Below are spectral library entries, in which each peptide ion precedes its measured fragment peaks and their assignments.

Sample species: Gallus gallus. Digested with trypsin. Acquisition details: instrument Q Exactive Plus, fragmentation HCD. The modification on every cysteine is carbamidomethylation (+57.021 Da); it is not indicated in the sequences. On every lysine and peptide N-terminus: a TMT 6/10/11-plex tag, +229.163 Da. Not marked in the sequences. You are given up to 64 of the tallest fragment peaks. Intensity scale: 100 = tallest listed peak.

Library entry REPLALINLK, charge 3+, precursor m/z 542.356
1136.698	7 <b8+>
1022.661	5 <b7+>
994.657	6 <a7+>
909.568	40 <b6+>
900.604	4 <y6+>
892.544	14 <b6-NH3+>
881.574	25 <a6+>
829.568	8 <y5+>
796.486	40 <b5+>
779.459	24 <b5-NH3+>
768.490	13 <a5+>
734.472	23
733.971	5
725.456	10 <b4+>
716.485	36 <y4+>
708.424	10 <b4-NH3+>
699.461	4 <y4-NH3+>
697.454	5 <a4+>
627.401	4
625.400	4
614.369	16
605.390	5
603.401	100 <y3+>
602.396	6
595.339	5 <b3-NH3+>
586.375	14 <y3-NH3+>
568.851	33 <b8++>
565.319	5
551.323	4
536.678	20 <precursor-NH3+++>
530.259	5
515.313	7 <b2+>
511.830	30 <b7++>
506.319	5
499.345	5
498.280	12
497.832	13
489.358	45 <y2+>
471.307	13
455.288	77 <b6++>
454.795	6
441.291	54
398.746	69 <b5++>
398.251	7
386.269	8 <b1+>
384.749	39
376.275	82 <y1+>
363.229	17 <b4++>
362.733	5
349.230	37
344.251	4
329.240	4
258.159	10 <b2++>
244.162	19
230.170	45 <tag ion>
230.116	4
228.132	8 <int. IN>
200.139	7 <int. IN-CO>
199.180	6
193.639	5 <b1++>
175.119	9
136.076	6
120.080	6
110.071	8
Match confidence: 99%

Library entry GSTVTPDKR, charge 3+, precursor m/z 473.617
1104.587	4
887.465	20 <b7+>
843.435	2
789.403	18
788.402	9
727.430	6 <y4-NH3+>
717.363	2
690.431	4
675.388	8 <b5+>
668.397	3
651.377	24
631.359	27
630.858	14
630.373	3 <y3-NH3+>
623.382	11
622.860	6 <b8++>
609.347	3
600.851	3
595.339	5
589.386	9
580.336	2
574.339	18 <b4+>
546.347	5 <a4+>
532.371	8 <y2+>
500.313	4
499.308	3
483.287	14
467.618	5 <precursor-H2O+++>
467.293	3
465.258	3
459.281	3
458.940	11
458.294	6
457.260	2 <b3-H2O+>
447.278	3 <a3+>
392.237	52
391.737	2
383.231	4
377.257	4
376.279	9
375.253	6
374.254	2
372.732	3 <y4++>
364.218	3 <y4-NH3++>
361.238	3
343.711	3
342.734	3
334.705	7
320.708	11
307.215	3
290.673	11
279.134	44
272.686	3
266.692	100 <y2++>
266.191	5
258.689	4
250.660	4
237.167	2
230.170	27 <tag ion>
223.170	3
175.119	11 <y1+>
169.097	2
116.071	4
112.087	4 <immonium R-NH3>
Match confidence: 90%